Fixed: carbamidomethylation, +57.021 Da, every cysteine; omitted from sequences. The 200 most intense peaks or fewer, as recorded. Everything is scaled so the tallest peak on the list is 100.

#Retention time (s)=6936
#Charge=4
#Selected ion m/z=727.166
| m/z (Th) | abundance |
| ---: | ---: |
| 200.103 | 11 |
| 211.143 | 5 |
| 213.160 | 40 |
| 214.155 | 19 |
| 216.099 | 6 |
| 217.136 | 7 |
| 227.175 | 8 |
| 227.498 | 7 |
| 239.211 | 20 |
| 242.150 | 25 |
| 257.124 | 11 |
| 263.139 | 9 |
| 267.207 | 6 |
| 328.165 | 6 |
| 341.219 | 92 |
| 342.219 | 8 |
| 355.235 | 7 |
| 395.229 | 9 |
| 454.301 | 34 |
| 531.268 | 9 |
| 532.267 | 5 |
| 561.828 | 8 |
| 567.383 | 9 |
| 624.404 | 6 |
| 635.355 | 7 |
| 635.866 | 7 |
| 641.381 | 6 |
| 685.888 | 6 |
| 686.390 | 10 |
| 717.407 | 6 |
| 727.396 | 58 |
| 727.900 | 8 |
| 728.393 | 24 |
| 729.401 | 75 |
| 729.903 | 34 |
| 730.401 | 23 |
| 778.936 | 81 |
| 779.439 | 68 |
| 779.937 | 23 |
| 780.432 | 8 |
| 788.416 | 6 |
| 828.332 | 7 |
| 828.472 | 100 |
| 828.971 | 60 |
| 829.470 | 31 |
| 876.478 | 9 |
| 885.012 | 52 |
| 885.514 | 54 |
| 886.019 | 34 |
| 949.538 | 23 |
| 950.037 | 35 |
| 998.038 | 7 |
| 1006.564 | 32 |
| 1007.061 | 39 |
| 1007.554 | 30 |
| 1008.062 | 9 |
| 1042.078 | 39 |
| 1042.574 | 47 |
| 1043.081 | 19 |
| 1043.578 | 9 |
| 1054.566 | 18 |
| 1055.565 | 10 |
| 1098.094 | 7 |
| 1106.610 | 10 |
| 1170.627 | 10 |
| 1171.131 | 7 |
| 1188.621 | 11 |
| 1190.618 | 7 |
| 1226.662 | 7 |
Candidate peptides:
  LVQLLGAQANELVVSTFHSAAAQILRR | 99%
Chemical formula: C129H217N39O37
Intensity explained: 79%
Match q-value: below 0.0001
From protein: DNA 3'-5' helicase (pcrA, Q1DC55)
Residues: 79-105
Protein's organism: Myxococcus xanthus
Neutral mass: 2904.635 Da
Stretches of unproven order: L1-V2, A7-Q8, H18-R27
Peaks accounted for: 200.10 internal-AQ, 213.16 b2, 214.16 internal-QL-CO, 227.18 internal-LL, 242.15 internal-QL, 257.12 internal-GAQ, 341.22 b3, 342.22 b3 iso1, 355.24 internal-QLL, 454.30 b4, 561.83 y10++, 567.38 b5, 624.40 b6, 635.36 y11++, 685.89 y12++, 729.40 y13++, 729.90 y13++ iso1, 730.40 y13++ iso2, 778.94 y14++, 779.44 y14++ iso1, 779.94 y14++ iso2, 828.47 y15++, 828.97 y15++ iso1, 829.47 y15++ iso2, 885.01 y16++, 885.51 y16++ iso1, 886.02 y16++ iso2, 949.54 y17++, 950.04 y17++ iso1, 998.04 y18-NH3++, 1006.56 y18++, 1007.06 y18++ iso1, 1007.55 y18++ iso2, 1008.06 y18++ iso3, 1042.08 y19++, 1042.57 y19++ iso1, 1043.08 y19++ iso2, 1043.58 y19++ iso3, 1226.66 y23++

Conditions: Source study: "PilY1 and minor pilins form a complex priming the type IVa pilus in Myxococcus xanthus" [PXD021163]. The sample derives from Myxococcus xanthus DK 1622. Proteins were proteolysed with trypsin. The mass spectrometer was Q Exactive.